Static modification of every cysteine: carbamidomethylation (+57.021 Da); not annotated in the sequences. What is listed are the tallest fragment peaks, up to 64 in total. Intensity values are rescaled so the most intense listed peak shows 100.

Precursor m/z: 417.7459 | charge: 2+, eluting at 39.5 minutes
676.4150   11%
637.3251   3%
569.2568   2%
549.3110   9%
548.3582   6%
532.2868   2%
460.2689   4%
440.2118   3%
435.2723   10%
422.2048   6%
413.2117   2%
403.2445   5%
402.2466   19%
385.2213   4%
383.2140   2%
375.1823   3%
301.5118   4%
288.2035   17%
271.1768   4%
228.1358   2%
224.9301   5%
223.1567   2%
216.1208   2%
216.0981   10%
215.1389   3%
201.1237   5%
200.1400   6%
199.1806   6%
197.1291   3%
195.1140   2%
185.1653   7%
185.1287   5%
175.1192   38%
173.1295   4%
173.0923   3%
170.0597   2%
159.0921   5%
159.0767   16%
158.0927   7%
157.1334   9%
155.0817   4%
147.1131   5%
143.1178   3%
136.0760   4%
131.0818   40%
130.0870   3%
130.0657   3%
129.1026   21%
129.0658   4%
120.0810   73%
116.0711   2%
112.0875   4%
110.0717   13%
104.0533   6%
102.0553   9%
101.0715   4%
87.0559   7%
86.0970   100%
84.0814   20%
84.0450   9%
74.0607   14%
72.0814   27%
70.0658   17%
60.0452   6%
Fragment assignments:
ion	m/z
imm(L/I)	86.0970
imm(F)	120.0810
a2	131.0818
y1	175.1192
y2	288.2035
b2	159.0767
y6	676.4150
y3	435.2723
b3	216.0981
internal AL-28	157.1334
y1-17	158.0927
y4	548.3582
a1	60.0452
internal AL	185.1287
y2-17	271.1768
internal AG	129.0658
internal AG-28	101.0715
imm(R-17)	112.0875
Best candidate: SAGALFIR (confidence 98%)
Backbone bonds with an ion: 6 of 7
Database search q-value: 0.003
Source protein: Cobalt ECF transporter T component CbiQ (cbiQ, A0ABY6I6H5)
Neutral mass: 833.477 Da

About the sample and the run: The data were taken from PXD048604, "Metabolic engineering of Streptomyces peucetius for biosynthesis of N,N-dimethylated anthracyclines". The sample comes from Streptomyces peucetius subsp. caesius. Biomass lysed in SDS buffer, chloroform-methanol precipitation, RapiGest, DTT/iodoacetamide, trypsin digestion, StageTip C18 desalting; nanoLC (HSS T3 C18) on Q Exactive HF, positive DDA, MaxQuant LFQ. Proteins were proteolysed with trypsin. Instrument: Q Exactive HF, HCD.